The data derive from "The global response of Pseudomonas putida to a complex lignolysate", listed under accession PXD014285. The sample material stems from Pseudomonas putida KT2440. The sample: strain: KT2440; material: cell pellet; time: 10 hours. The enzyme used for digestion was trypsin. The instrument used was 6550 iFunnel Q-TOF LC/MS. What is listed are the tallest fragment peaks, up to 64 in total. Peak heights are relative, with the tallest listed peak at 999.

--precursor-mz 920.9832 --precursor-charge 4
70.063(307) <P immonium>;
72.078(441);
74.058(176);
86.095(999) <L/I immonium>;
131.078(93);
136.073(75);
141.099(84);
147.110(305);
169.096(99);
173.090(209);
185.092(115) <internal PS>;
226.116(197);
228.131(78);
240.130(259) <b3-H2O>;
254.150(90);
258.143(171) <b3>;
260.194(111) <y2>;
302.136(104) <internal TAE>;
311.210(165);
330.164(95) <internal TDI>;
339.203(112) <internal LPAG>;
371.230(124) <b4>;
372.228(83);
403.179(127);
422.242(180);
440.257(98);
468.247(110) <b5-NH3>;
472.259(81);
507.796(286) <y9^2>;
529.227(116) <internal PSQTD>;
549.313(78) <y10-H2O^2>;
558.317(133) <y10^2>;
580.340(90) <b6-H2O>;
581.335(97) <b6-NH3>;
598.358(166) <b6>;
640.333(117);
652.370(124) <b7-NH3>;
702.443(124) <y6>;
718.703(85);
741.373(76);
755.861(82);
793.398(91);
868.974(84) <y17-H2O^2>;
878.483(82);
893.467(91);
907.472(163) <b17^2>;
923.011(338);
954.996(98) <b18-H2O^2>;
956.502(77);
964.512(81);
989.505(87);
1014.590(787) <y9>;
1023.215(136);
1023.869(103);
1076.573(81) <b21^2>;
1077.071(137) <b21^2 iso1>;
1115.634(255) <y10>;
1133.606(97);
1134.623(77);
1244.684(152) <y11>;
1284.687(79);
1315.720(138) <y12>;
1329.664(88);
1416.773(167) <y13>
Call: GTVLNLALGFSHPVDYELPAGITAETPSQTDILIK
Match confidence: fairly high
Modified residues: none
Elemental formula: C167H266N40O53
Calculated mass: 3679.9349 Da
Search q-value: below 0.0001
From protein: Large ribosomal subunit protein uL6 (rplF, Q88QM0)
Protein's organism: Pseudomonas putida
Stretches of unproven order: G1-V3, N5-L6, A7-E17, L18-G21, P27-Q29, T30-L33, I34-K35